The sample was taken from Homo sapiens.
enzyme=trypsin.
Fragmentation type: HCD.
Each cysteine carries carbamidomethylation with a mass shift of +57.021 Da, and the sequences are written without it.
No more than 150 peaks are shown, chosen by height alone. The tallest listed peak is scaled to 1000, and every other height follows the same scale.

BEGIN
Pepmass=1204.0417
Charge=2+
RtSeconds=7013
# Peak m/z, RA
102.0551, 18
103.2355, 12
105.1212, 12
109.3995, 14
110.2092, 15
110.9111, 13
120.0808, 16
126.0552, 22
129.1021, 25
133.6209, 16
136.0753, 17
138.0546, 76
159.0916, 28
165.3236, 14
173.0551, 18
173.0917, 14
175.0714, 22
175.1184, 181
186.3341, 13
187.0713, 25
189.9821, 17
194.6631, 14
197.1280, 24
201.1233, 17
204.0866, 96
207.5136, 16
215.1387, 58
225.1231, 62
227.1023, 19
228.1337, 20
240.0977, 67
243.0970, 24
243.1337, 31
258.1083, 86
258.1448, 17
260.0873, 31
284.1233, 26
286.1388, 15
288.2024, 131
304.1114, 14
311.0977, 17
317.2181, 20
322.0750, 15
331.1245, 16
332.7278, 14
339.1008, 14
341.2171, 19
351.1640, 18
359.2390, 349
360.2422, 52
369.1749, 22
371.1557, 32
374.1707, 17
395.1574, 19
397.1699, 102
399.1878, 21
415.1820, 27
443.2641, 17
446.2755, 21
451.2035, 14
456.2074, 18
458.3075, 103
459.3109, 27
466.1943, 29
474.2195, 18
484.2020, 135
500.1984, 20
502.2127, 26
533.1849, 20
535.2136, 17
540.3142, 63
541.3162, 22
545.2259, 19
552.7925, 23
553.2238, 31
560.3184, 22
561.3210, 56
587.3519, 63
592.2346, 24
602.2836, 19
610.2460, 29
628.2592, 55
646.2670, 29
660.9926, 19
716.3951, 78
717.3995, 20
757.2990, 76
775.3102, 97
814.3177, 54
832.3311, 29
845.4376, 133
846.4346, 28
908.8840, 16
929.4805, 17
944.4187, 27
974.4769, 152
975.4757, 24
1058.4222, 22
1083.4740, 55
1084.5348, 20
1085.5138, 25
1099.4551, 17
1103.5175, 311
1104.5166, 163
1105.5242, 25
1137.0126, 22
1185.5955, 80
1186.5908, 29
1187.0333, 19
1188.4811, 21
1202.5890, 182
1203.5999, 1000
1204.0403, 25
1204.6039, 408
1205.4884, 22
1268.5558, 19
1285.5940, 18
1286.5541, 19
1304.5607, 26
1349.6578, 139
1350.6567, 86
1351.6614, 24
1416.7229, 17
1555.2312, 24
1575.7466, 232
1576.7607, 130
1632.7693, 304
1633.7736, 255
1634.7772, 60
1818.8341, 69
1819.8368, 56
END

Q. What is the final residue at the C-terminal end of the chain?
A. Arginine, i.e. R.

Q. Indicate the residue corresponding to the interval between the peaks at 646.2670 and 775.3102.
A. That is a gap of 129.0432, so it matches glutamate (E) (residue mass 129.0426).

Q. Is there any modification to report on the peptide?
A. Yes (deamidation on Q1).

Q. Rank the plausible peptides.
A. Q(deam)LGDSSGEGPEFVEEEEEVALR
Posterior probability: 99%

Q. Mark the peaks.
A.
a1: 102.06
imm F: 120.08
GD internal: 173.06
SS internal: 175.07
y1: 175.12
GE internal: 187.07
a2: 215.14
b2-H2O: 225.12
PE internal: 227.10
b2: 243.13
GDS internal: 260.09
EGP internal: 284.12
LGD internal: 286.14
y2: 288.20
SGEG internal: 331.12
y3: 359.24
y3 isotope: 360.24
PEF internal: 374.17
b4-H2O: 397.17
b4: 415.18
y4: 458.31
y4 isotope: 459.31
a5: 474.22
b5-H2O: 484.20
b5: 502.21
y5: 587.35
PEFVE internal: 602.28
b7-H2O: 628.26
b7: 646.27
y6: 716.40
y6 isotope: 717.40
b8-H2O: 757.30
b8: 775.31
b9-H2O: 814.32
b9: 832.33
y7: 845.44
y7 isotope: 846.43
y8: 974.48
y8 isotope: 975.48
b11: 1058.42
y9-H2O: 1085.51
y9: 1103.52
y9 isotope: 1104.52
y9 2nd isotope: 1105.52
precursor++: 1204.04
b13-H2O: 1286.55
b13: 1304.56
y11: 1349.66
y11 isotope: 1350.66
y11 2nd isotope: 1351.66
y13: 1575.75
y13 isotope: 1576.76
y14: 1632.77
y14 isotope: 1633.77
y14 2nd isotope: 1634.78
y16: 1818.83
y16 isotope: 1819.84

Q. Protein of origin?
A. Chromodomain-helicase-DNA-binding protein 4 (CHD4, Q14839), residues 81 to 102.

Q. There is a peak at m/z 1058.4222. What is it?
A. The signal at m/z 1058.4222 corresponds to b11, namely the first 11 residues (QLGDSSGEGPE), charge 1+.

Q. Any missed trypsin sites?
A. The peptide contains none.